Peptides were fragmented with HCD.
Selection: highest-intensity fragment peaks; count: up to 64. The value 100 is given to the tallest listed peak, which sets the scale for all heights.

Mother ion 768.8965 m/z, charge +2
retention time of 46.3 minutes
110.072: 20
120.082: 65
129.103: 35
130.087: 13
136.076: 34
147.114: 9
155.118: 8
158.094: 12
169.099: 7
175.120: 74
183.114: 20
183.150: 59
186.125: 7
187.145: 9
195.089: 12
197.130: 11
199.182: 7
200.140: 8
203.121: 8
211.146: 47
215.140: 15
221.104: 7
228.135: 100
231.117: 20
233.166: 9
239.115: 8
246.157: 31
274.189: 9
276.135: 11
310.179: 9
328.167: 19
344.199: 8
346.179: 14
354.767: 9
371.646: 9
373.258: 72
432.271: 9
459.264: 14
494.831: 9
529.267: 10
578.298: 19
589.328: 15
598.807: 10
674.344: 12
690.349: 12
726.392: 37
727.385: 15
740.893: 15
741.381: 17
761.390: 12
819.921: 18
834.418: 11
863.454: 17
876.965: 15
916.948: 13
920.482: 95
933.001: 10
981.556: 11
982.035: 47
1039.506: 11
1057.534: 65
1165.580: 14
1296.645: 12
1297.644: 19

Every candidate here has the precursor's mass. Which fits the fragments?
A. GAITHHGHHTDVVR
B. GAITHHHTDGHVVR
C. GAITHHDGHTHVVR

Final answer: A, GAITHHGHHTDVVR. Count of matched b and y ions: 10 for A, 6 for B and 6 for C.

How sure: 0.99
Annotated peaks: 920.482 (y8); 175.120 (y1); 373.258 (y3); 1057.534 (y9); 726.392 (y6); 110.072 (Imm-H); 863.454 (y7); 589.328 (y5); 674.344 (b7); 158.094 (y1-NH3); 529.267 (y9++); 274.189 (y2)